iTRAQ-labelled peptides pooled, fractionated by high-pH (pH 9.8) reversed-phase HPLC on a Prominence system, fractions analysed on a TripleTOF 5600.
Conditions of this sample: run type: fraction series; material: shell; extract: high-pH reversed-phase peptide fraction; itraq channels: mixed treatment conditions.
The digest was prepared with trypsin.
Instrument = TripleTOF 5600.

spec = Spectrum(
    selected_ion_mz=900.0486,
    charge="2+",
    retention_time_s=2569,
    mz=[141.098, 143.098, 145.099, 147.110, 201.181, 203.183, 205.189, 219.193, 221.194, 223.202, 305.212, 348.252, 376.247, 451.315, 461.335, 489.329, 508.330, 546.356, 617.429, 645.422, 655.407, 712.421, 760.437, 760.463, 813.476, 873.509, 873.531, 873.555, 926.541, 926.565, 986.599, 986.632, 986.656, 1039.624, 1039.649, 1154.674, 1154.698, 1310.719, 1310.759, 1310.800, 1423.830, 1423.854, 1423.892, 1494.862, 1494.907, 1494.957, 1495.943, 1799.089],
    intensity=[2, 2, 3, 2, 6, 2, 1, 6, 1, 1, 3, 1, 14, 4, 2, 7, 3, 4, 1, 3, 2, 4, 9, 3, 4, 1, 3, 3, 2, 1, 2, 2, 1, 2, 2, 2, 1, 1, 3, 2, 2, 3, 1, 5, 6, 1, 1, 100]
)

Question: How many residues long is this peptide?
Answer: Residue count: 12.

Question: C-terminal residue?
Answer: Lysine, written K.

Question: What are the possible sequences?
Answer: (itraq8)-ALGVDILTGFGK(itraq8) - 99%

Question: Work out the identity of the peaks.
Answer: tag ion (305.212), a1 (348.252), b1 (376.247), y1 (451.315), a2 (461.335), b2 (489.329), y2 (508.330), b3 (546.356), a4 (617.429), b4 (645.422), y3 (655.407), y4 (712.421), b5 (760.463), y5 (813.476), b6 (873.531), y6 (926.565), b7 (986.632), y7 (1039.649), y8 (1154.674), y10 (1310.759), y11 (1423.854), precursor (1799.089)

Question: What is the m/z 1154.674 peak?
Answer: The ion at m/z 1154.674 is y8, corresponding to the last 8 residues (DILTGFGK), charge 1+.

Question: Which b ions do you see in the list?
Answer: b1, b2, b3, b4, b5, b6 and b7.

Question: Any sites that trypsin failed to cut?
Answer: None were missed.

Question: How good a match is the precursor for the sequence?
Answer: theoretical_mz=900.0480; error=+0.7 ppm.